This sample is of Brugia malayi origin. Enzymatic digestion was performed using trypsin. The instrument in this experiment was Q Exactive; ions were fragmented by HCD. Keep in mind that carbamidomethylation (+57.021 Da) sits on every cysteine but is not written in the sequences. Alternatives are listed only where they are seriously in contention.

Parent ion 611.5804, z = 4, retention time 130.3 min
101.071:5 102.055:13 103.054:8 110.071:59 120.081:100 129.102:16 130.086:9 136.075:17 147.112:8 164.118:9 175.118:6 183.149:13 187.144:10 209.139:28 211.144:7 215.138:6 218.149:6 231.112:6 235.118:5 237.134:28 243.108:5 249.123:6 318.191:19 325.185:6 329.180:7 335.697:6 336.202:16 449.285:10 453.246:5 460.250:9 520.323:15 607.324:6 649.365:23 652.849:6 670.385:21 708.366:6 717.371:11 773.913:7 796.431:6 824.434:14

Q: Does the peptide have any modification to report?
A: No, none to report.

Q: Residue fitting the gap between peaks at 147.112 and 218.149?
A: The gap comes to 71.037. The residue that fits is alanine (A), residue mass 71.037.

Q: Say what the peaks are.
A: immonium Q at 101.071; immonium E at 102.055; immonium H at 110.071; immonium F at 120.081; y1-H2O+ at 129.102; y1-NH3+ at 130.086; y1+ at 147.112; int. LP-CO at 183.149; int. TL-CO at 187.144; a2+ at 209.139; int. LP at 211.144; int. TL at 215.138; y2+ at 218.149; int. FT-H2O at 231.112; int. PH at 235.118; b2+ at 237.134; int. NQ at 243.108; int. FT at 249.123; b3-H2O+ at 318.191; b6++ at 325.185; y3-NH3+ at 329.180; y6++ at 335.697; b3+ at 336.202; b4+ at 449.285; int. PINQ at 453.246; y4+ at 460.250; b5+ at 520.323; parent-NH3++++ at 607.324; b6+ at 649.365; y12++ at 652.849; y6+ at 670.385; y13-H2O++ at 708.366; y13++ at 717.371; y14++ at 773.913; b7+ at 796.431; y15++ at 824.434

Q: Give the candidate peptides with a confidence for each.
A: HVVLAEFTLEGPHETLPINQAK
Probability correct: 0.99

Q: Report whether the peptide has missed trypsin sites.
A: None were missed.